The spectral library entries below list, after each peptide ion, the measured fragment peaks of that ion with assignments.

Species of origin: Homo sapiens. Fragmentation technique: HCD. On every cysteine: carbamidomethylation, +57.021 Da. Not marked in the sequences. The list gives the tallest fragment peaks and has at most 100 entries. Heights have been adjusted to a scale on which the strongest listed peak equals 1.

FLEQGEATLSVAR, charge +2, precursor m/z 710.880
120.0818 / 0.188 <immonium F>, 129.0668 / 0.067, 129.1033 / 0.155, 130.0508 / 0.049, 130.0872 / 0.038, 136.0766 / 0.038,
147.1140 / 0.054, 157.0983 / 0.293, 158.0934 / 0.041 <y1-NH3+>, 159.0779 / 0.021 <int(GE-CO)>, 168.0788 / 0.036, 169.0621 / 0.021 <int(GE-H2O)>,
169.1348 / 0.047, 170.0458 / 0.057, 171.1503 / 0.109, 173.0932 / 0.040 <int(AT)>, 175.1203 / 0.248 <y1+>, 183.1510 / 0.034,
186.0894 / 0.047 <int(QG)>, 186.1250 / 0.047, 187.0727 / 0.114 <int(GE)>, 187.1086 / 0.037 <int(SV)>, 187.1453 / 0.089 <int(TL-CO)>, 195.0776 / 0.039,
197.1295 / 0.038 <int(TL-H2O)>, 199.1461 / 0.031, 204.1354 / 0.052, 205.1017 / 0.187, 212.1043 / 0.066, 215.1405 / 0.054 <int(TL)>,
217.0833 / 0.032, 221.1300 / 0.141, 223.0727 / 0.041, 223.9786 / 0.215, 229.1315 / 0.087 <y2-NH3+>, 230.1151 / 0.145 <int(EQ-CO)>,
233.0970 / 0.139, 233.1662 / 0.104 <a2+>, 240.0995 / 0.162 <int(EQ-H2O)>, 240.1362 / 0.032, 241.9893 / 0.043, 243.1356 / 0.067 <int(LE)>,
244.1673 / 0.042, 246.1581 / 0.119 <y2+>, 250.9895 / 0.563, 258.1092 / 0.086 <int(EQ)>, 261.1604 / 0.111 <b2+>, 268.1680 / 0.035,
282.1826 / 0.035, 297.1218 / 0.101 <int(EQG-H2O)>, 298.1056 / 0.054, 315.1316 / 0.035 <int(EQG)>, 316.1340 / 0.045, 323.1452 / 0.038,
345.2272 / 0.201 <y3+>, 374.2422 / 0.051, 376.7287 / 0.094, 377.1842 / 0.080, 409.1411 / 0.042, 415.2318 / 0.038 <y4-NH3+>,
426.1632 / 0.031, 432.2596 / 1.000 <y4+>, 434.1696 / 0.021, 444.1930 / 0.056, 452.1815 / 0.046, 455.2282 / 0.033,
462.2060 / 0.021, 473.2437 / 0.034, 487.3272 / 0.038, 498.2697 / 0.036, 498.7705 / 0.039, 507.2772 / 0.068 <y10-H2O++>,
545.3441 / 0.533 <y5+>, 581.3778 / 0.096, 591.2554 / 0.082, 608.3535 / 0.048, 609.2699 / 0.066, 628.3848 / 0.044 <y6-H2O+>,
643.4222 / 0.029, 646.3936 / 0.574 <y6+>, 658.1655 / 0.039, 686.3318 / 0.042, 687.3266 / 0.039, 699.4210 / 0.123 <y7-H2O+>,
704.3400 / 0.078, 717.4300 / 0.578 <y7+>, 722.3589 / 0.040, 773.9805 / 0.039, 805.2329 / 0.053, 833.3948 / 0.042,
846.4714 / 0.123 <y8+>, 885.4836 / 0.130 <y9-H2O+>, 903.0270 / 0.036, 903.4968 / 0.362 <y9+>, 996.5238 / 0.038, 1013.5450 / 0.052 <y10-H2O+>,
1014.5333 / 0.066 <y10-NH3+>, 1031.5507 / 0.093 <y10+>, 1142.5898 / 0.051 <y11-H2O+>, 1160.6002 / 0.081 <y11+>
Match probability: 0.99

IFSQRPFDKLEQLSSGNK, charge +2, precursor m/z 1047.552
101.0715 / 0.059 <immonium Q>, 110.0717 / 0.060, 120.0805 / 0.193 <immonium F>, 129.0661 / 0.061, 129.1023 / 0.484 <y1-H2O+>, 130.0862 / 0.146 <y1-NH3+>,
133.0425 / 0.226, 141.1021 / 0.175, 147.1129 / 0.242 <y1+>, 155.0808 / 0.092, 159.0915 / 0.092, 169.0969 / 0.200,
175.1196 / 0.091, 197.1280 / 0.070, 199.1798 / 0.265, 226.1182 / 0.248, 227.1752 / 0.152, 233.1639 / 0.130 <a2+>,
240.1344 / 0.384, 244.1299 / 0.068 <y2-NH3+>, 261.1584 / 0.247 <b2+>, 269.1622 / 0.070, 279.1359 / 0.059, 283.1408 / 0.161,
283.1757 / 0.060, 297.1554 / 0.088, 307.1425 / 0.600, 311.1722 / 0.134, 318.1768 / 0.258 <y3+>, 357.1604 / 0.167,
375.1346 / 0.068, 405.2095 / 0.484 <y4+>, 492.2403 / 0.539 <y5+>, 503.2632 / 0.713, 555.7300 / 0.069, 587.2320 / 0.057,
605.3245 / 0.201 <y6+>, 632.3505 / 0.343 <b5+>, 646.2614 / 0.059, 663.2947 / 0.486, 664.3096 / 0.064, 669.3116 / 0.060,
686.2836 / 0.067, 702.3934 / 0.085, 714.3126 / 0.061, 716.3630 / 0.088 <y7-NH3+>, 733.3819 / 0.088 <y7+>, 734.3748 / 0.185,
742.2342 / 0.058, 745.3903 / 0.064 <b12++>, 770.8384 / 0.077, 771.3274 / 0.214, 778.3193 / 0.387, 802.4417 / 0.056,
825.2698 / 0.156, 845.4145 / 0.160, 853.4625 / 0.067, 862.4135 / 0.081 <y8+>, 876.4574 / 0.062 <b7+>, 877.3884 / 0.452,
879.9772 / 0.062, 882.9922 / 0.062, 885.3766 / 0.075, 902.9197 / 0.246, 908.9711 / 0.064 <b16-NH3++>, 917.4764 / 0.069 <b16++>,
917.9569 / 0.064, 918.4684 / 0.086, 974.4979 / 0.271 <b17++>, 976.4744 / 0.238, 983.5071 / 0.192, 991.4983 / 1.000 <b8+>,
995.9570 / 0.247, 1010.4462 / 0.069, 1021.5331 / 0.081, 1027.4524 / 0.070, 1030.0212 / 0.132, 1031.0242 / 0.147,
1038.5441 / 0.317 <precursor-H2O++>, 1039.0405 / 0.861 <precursor-NH3++>, 1103.6046 / 0.453 <y10+>, 1119.5840 / 0.148 <b9+>, 1134.5271 / 0.070, 1232.6660 / 0.083 <b10+>,
1237.6479 / 0.181, 1249.5613 / 0.064, 1306.5734 / 0.206, 1333.7135 / 0.055, 1361.7107 / 0.239 <b11+>, 1362.7092 / 0.245 <b11+ iso1>,
1377.5977 / 0.057, 1462.7531 / 0.088 <y13+>, 1489.7557 / 0.065 <b12+>, 1490.7845 / 0.146, 1540.7255 / 0.069, 1541.6907 / 0.062,
1575.8387 / 0.068, 1597.7202 / 0.081, 1599.7150 / 0.068, 1602.8540 / 0.209 <b13+>
Match probability: 0.99